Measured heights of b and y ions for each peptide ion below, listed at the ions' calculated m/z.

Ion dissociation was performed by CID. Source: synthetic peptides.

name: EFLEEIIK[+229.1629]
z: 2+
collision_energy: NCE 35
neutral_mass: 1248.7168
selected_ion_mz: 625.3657
msms:
  277.118: 0.03  # b2
  376.276: 0.84  # y1
  390.202: 0.04  # b3
  487.310: 0.05  # y6²⁺
  489.360: 1.00  # y2
  519.245: 0.08  # b4
  560.844: 0.02  # y7²⁺
  602.444: 0.32  # y3
  648.288: 0.12  # b5
  731.486: 0.20  # y4
  761.372: 0.49  # b6
  860.529: 0.16  # y5
  874.456: 0.31  # b7
  973.613: 0.03  # y6

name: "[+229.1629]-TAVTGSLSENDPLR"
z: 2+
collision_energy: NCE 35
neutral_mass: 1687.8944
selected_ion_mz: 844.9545
msms:
  331.218: 0.06  # b1
  385.256: 0.73  # y3
  402.255: 0.12  # b2
  500.283: 0.02  # y4
  501.323: 0.16  # b3
  602.371: 0.09  # b4
  614.326: 0.08  # y5
  644.331: 0.01  # y12²⁺
  659.393: 0.04  # b5
  743.368: 0.01  # y6
  746.425: 0.07  # b6
  830.400: 0.06  # y7
  859.509: 0.06  # b7
  943.484: 0.03  # y8
  946.541: 0.04  # b8
  1030.516: 0.04  # y9
  1075.583: 0.09  # b9
  1087.538: 0.12  # y10
  1188.585: 0.20  # y11
  1189.626: 0.13  # b10
  1287.654: 0.13  # y12
  1304.653: 1.00  # b11
  1358.691: 0.09  # y13
  1514.790: 0.03  # b13

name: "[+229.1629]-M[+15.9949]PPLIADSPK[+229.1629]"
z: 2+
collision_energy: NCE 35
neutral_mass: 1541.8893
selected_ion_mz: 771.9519
msms:
  376.276: 0.31  # y1
  377.206: 0.32  # b1
  473.328: 0.22  # y2
  474.258: 0.05  # b2
  560.361: 1.00  # y3
  675.387: 0.08  # y4
  684.395: 0.05  # b4
  746.425: 0.18  # y5
  797.479: 0.06  # b5
  859.509: 0.08  # y6
  868.516: 0.03  # b6
  972.593: 0.03  # y7
  983.543: 0.58  # b7
  1069.646: 0.06  # y8
  1070.575: 0.09  # b8
  1166.698: 0.67  # y9
  1167.628: 0.30  # b9

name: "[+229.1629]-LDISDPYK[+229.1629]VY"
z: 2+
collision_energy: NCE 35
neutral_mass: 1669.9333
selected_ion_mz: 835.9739
msms:
  343.254: 0.06  # b1
  458.281: 0.25  # b2
  571.365: 0.09  # b3
  638.407: 0.15  # y3
  658.397: 0.05  # b4
  664.850: 0.01  # y9²⁺
  695.903: 0.27  # b8²⁺
  745.437: 0.37  # b9²⁺
  773.424: 1.00  # b5
  801.471: 0.02  # y4
  870.477: 0.02  # b6
  898.524: 0.97  # y5
  1013.551: 0.04  # y6
  1033.540: 0.03  # b7
  1100.583: 0.08  # y7
  1213.667: 0.10  # y8
  1328.694: 0.07  # y9

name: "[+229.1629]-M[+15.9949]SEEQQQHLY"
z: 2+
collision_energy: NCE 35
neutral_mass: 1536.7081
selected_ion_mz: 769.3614
msms:
  295.165: 0.02  # y2
  377.206: 0.04  # b1
  432.224: 0.16  # y3
  464.238: 0.01  # b2
  560.283: 0.04  # y4
  593.280: 0.09  # b3
  678.824: 1.00  # b9²⁺
  688.341: 0.08  # y5
  722.323: 0.13  # b4
  816.400: 0.04  # y6
  850.381: 0.13  # b5
  945.442: 0.04  # y7
  978.440: 0.20  # b6
  1074.485: 0.01  # y8
  1106.499: 0.61  # b7
  1161.517: 0.03  # y9
  1243.557: 0.02  # b8

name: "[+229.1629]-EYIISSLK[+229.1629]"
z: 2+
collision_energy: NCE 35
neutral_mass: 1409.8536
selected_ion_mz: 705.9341
msms:
  332.216: 0.03  # y4²⁺
  359.213: 0.47  # b1
  376.276: 0.43  # y1
  489.360: 0.21  # y2
  522.276: 0.66  # b2
  576.392: 0.35  # y3
  635.360: 0.94  # b3
  663.424: 1.00  # y4
  748.444: 0.63  # b4
  776.508: 0.91  # y5
  835.476: 0.22  # b5
  889.592: 0.40  # y6
  922.508: 0.12  # b6
  1035.592: 0.09  # b7
  1052.655: 0.45  # y7

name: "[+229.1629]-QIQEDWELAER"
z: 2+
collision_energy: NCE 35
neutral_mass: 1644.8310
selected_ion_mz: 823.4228
msms:
  358.229: 0.24  # b1
  375.199: 0.02  # y3
  471.313: 0.15  # b2
  488.283: 0.22  # y4
  599.371: 0.13  # b3
  617.325: 0.03  # y5
  728.414: 0.17  # b4
  803.405: 0.96  # y6
  843.441: 1.00  # b5
  918.432: 0.16  # y7
  1029.520: 0.12  # b6
  1047.474: 0.10  # y8
  1158.563: 0.36  # b7
  1175.533: 0.16  # y9
  1271.647: 0.11  # b8
  1288.617: 0.23  # y10
  1342.684: 0.08  # b9
  1471.727: 0.13  # b10

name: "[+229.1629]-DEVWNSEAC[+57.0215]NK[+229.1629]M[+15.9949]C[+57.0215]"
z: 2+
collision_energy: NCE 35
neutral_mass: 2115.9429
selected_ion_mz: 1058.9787
msms:
  345.197: 0.25  # b1
  474.240: 0.49  # b2
  573.308: 0.58  # b3
  683.342: 0.07  # y3
  759.387: 0.40  # b4
  797.385: 0.11  # y4
  873.430: 0.44  # b5
  896.440: 1.00  # b11²⁺
  957.415: 0.16  # y5
  960.462: 0.26  # b6
  969.958: 0.49  # b12²⁺
  1028.453: 0.82  # y6
  1089.505: 0.42  # b7
  1157.495: 0.09  # y7
  1160.542: 0.30  # b8
  1244.527: 0.25  # y8
  1320.573: 0.14  # b9
  1358.570: 0.28  # y9
  1434.616: 0.09  # b10
  1544.649: 0.32  # y10
  1643.718: 0.11  # y11
  1772.760: 0.11  # y12
  1791.874: 0.02  # b11

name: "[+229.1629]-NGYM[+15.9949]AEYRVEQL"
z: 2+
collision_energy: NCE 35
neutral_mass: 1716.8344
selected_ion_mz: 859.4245
msms:
  401.235: 0.09  # b2
  488.271: 0.18  # y4
  564.298: 0.06  # b3
  615.792: 0.12  # b8²⁺
  644.373: 0.09  # y5
  659.311: 0.06  # y10²⁺
  665.327: 0.06  # b9²⁺
  687.822: 0.06  # y11²⁺
  711.333: 0.09  # b4
  729.848: 1.00  # b10²⁺
  782.370: 0.06  # b5
  793.877: 0.52  # b11²⁺
  807.436: 0.48  # y6
  911.413: 0.18  # b6
  936.479: 0.06  # y7
  1007.516: 0.06  # y8
  1074.476: 0.06  # b7
  1154.551: 0.03  # y9
  1230.578: 0.09  # b8
  1317.614: 0.06  # y10